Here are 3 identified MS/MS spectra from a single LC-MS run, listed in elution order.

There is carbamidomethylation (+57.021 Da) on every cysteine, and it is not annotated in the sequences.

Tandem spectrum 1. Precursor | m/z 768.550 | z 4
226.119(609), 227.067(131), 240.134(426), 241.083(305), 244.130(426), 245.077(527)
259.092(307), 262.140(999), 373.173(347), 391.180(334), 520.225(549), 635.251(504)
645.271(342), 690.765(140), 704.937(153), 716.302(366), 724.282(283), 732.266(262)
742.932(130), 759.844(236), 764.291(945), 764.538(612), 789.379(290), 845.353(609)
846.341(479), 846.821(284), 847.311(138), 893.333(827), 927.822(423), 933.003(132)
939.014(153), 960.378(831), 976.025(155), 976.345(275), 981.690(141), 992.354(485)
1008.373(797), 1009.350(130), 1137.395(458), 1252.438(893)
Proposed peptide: KEEEEAEDKEDDEDKDEDEEDEEDK (99%)
Explained intensity: 76%
Ions assigned:
226.119(609) [none], 227.067(131) [int ED-H2O], 240.134(426) [b2-H2O], 241.083(305) [int EE-H2O], 244.130(426) [y2-H2O], 245.077(527) [int ED]
259.092(307) [int EE], 262.140(999) [y2], 373.173(347) [y3-H2O], 391.180(334) [y3], 520.225(549) [y4], 635.251(504) [y5]
645.271(342) [b5], 690.765(140) [y11++], 704.937(153) [none], 716.302(366) [b6], 724.282(283) [b12++], 732.266(262) [none]
742.932(130) [y18+++], 759.844(236) [none], 764.291(945) [y6], 764.538(612) [none], 789.379(290) [none], 845.353(609) [b7]
846.341(479) [none], 846.821(284) [none], 847.311(138) [none], 893.333(827) [y7], 927.822(423) [y15++], 933.003(132) [none]
939.014(153) [none], 960.378(831) [b8], 976.025(155) [none], 976.345(275) [none], 981.690(141) [y24+++], 992.354(485) [y16++]
1008.373(797) [y8], 1009.350(130) [none], 1137.395(458) [y9], 1252.438(893) [y10]

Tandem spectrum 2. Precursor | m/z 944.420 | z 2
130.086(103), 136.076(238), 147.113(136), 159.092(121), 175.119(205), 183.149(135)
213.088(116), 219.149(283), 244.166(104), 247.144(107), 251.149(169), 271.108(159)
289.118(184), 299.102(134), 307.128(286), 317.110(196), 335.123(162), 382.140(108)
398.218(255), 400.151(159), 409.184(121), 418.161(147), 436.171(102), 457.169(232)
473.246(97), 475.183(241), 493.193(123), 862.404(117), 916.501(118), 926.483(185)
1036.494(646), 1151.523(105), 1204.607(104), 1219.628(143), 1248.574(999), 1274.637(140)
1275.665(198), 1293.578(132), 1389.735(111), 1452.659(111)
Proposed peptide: (ac)-EYTGFPDPYDELNTGK (90%)
Explained intensity: 49%
Ions assigned:
130.086(103) [y1-NH3], 136.076(238) [Y immonium], 147.113(136) [y1], 159.092(121) [none], 175.119(205) [none], 183.149(135) [none]
213.088(116) [int PD], 219.149(283) [none], 244.166(104) [none], 247.144(107) [none], 251.149(169) [none], 271.108(159) [none]
289.118(184) [none], 299.102(134) [none], 307.128(286) [a2], 317.110(196) [b2-H2O], 335.123(162) [b2], 382.140(108) [none]
398.218(255) [none], 400.151(159) [none], 409.184(121) [none], 418.161(147) [b3-H2O], 436.171(102) [b3], 457.169(232) [none]
473.246(97) [none], 475.183(241) [b4-H2O], 493.193(123) [b4], 862.404(117) [none], 916.501(118) [none], 926.483(185) [none]
1036.494(646) [y9], 1151.523(105) [y10], 1204.607(104) [none], 1219.628(143) [none], 1248.574(999) [y11], 1274.637(140) [none]
1275.665(198) [none], 1293.578(132) [none], 1389.735(111) [none], 1452.659(111) [y13]

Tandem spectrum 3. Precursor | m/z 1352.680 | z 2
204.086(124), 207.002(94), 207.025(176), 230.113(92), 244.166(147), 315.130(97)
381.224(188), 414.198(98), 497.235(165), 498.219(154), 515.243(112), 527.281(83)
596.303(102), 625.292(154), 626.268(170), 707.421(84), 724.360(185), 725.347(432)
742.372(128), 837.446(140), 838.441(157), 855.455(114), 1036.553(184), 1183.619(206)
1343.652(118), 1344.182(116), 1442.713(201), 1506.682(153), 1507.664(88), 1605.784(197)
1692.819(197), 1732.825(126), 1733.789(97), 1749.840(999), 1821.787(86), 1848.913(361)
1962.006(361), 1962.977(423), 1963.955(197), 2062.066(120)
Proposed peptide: QTVADQVLVGSYCVFSNQGGLVHPK isolated at M+1 (90%)
Explained intensity: 73%
Ions assigned:
204.086(124) [none], 207.002(94) [none], 207.025(176) [none], 230.113(92) [b2], 244.166(147) [y2], 315.130(97) [int ADQ]
381.224(188) [y3], 414.198(98) [int VADQ], 497.235(165) [b5-H2O], 498.219(154) [b5-NH3], 515.243(112) [b5], 527.281(83) [none]
596.303(102) [none], 625.292(154) [b6-H2O], 626.268(170) [none], 707.421(84) [y7], 724.360(185) [b7-H2O], 725.347(432) [b7-NH3]
742.372(128) [b7], 837.446(140) [b8-H2O], 838.441(157) [b8-NH3], 855.455(114) [b8], 1036.553(184) [y10], 1183.619(206) [y11]
1343.652(118) [precursor-NH3++], 1344.182(116) [none], 1442.713(201) [y13], 1506.682(153) [none], 1507.664(88) [none], 1605.784(197) [y14]
1692.819(197) [y15], 1732.825(126) [y16-NH3], 1733.789(97) [none], 1749.840(999) [y16], 1821.787(86) [none], 1848.913(361) [y17]
1962.006(361) [y18], 1962.977(423) [none], 1963.955(197) [none], 2062.066(120) [none]

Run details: The sample material stems from Homo sapiens. Cells lysed in SDS buffer, briefly run on NuPAGE gel, in-gel trypsin digestion; nanoACQUITY UPLC BEH C18 245 min gradient, Q Exactive Plus or HF, top-20 DDA; MaxQuant LFQ. Sample details: strain: OVISE; material: cultured cells; genotype: ARID1A mutant with tet-inducible wild-type ARID1A; treatment: doxycycline (ARID1A induction); dose: 1 µg/ml; time: 96 h; medium: RPMI 1640 with 10% fetal calf serum. The sample was digested using trypsin. Precursors were fragmented using HCD.